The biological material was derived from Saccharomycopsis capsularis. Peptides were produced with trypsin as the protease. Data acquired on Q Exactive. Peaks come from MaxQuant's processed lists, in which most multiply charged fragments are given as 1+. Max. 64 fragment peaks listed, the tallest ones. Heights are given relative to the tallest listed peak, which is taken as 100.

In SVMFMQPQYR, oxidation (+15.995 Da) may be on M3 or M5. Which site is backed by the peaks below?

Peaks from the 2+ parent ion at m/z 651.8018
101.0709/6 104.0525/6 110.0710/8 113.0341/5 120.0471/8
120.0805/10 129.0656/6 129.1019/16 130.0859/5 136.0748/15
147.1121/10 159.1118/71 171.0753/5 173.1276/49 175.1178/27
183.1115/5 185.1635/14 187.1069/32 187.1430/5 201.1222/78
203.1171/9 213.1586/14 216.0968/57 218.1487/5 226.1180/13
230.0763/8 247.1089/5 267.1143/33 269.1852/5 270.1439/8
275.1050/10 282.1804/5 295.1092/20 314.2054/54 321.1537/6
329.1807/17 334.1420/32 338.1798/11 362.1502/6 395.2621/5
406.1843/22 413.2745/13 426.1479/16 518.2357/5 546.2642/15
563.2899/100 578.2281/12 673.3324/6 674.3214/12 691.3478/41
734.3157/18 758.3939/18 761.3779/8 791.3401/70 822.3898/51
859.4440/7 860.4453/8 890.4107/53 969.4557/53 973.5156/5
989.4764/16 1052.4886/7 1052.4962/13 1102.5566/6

The site is M3, and the peptide is written SVM[+15.9949]FMQPQYR. Take b(3)+ at 334.1420, y(6)+ at 822.3898 and y(7)+ at 969.4557: this evidence fits M3 and not M5.

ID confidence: confident, 99%
Assigned peaks: {"y(4)+": 563.2899, "a(2)+": 159.1118, "y(7)+": 969.4557, "y(6)+": 822.3898, "y(5)+": 691.3478, "b(3)+": 334.1420, "b(2)+": 187.1069, "y(1)+": 175.1178, "internal-M[+15.9949]FM": 426.1479, "immonium Y": 136.0748, "y(4)-NH3+": 546.2642, "y(5)-NH3+": 674.3214, "y(2)+": 338.1798, "immonium F": 120.0805, "b(3)-CH4SO+": 270.1439, "y(8)-CH4SO+": 1052.4886, "immonium M": 104.0525, "y(2)-NH3+": 321.1537, "immonium Q": 101.0709}